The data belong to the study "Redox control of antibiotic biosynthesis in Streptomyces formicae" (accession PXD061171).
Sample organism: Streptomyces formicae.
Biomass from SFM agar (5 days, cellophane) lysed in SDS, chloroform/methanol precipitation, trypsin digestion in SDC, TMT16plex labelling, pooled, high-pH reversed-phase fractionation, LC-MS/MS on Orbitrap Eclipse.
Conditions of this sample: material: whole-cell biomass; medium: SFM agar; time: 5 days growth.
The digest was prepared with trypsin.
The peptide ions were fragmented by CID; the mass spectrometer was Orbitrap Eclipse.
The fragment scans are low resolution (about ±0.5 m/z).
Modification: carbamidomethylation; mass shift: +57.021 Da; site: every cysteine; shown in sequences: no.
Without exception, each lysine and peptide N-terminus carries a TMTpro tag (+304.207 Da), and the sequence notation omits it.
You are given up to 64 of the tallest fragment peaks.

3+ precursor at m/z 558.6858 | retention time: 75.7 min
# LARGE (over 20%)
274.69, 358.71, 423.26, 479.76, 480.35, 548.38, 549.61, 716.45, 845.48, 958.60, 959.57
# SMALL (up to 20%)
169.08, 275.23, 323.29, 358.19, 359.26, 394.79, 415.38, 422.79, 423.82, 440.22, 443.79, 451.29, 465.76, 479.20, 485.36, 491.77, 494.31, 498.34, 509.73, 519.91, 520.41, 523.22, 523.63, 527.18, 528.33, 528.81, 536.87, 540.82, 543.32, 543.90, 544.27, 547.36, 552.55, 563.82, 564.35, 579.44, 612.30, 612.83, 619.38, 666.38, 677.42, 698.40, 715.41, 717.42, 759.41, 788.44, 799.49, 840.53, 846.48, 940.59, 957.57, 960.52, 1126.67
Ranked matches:
#1 VLAEAGLPAPK, 0.99
Elemental formula: C65[13C]14H134N14[15N]4O20 | Calculated mass: 1673.0373 Da | Error: -1.0 ppm | Matched intensity: 63% | Cleavages seen: 9 of 10 | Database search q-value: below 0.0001 | Protein match: Carbamoyl phosphate synthase large chain (carB, A0A291Q485) | Location: 684-694 | Observed mass: 1673.036 Da | Stretches of unproven order: V1-L2
Ions assigned:
m/z 451.29: y1
m/z 548.38: y2
m/z 274.69: y2(2+)
m/z 619.38: y3
m/z 716.45: y4
m/z 358.71: y4(2+)
m/z 957.57: y7
m/z 479.20: y7(2+)
m/z 543.90: y8(2+)
m/z 579.44: y9(2+)
m/z 788.44: b5
m/z 394.79: b5(2+)
m/z 845.48: b6
m/z 423.26: b6(2+)
m/z 958.60: b7
m/z 528.33: b8(2+)
m/z 1126.67: b9
m/z 563.82: b9(2+)
m/z 846.48: b6 M+1
m/z 959.57: b7 M+1